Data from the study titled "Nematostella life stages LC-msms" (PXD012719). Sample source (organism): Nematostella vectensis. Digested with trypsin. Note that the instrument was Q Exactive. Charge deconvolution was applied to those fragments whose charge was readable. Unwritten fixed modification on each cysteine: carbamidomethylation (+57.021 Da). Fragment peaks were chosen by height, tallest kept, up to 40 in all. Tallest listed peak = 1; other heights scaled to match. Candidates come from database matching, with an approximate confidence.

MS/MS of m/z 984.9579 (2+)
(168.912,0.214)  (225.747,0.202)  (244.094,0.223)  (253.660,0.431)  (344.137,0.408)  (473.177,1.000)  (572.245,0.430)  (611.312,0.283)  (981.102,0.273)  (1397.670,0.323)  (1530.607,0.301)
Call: [Carbamyl]-WNEVFEVFVDNSQGQK
ID confidence: 40%
Next best: none of these (60%)
Observed mass: 1967.901 Da
Peak annotations: 244.094 = int. NE, 344.137 = b2, 473.177 = b3, 572.245 = b4, 1397.670 = y12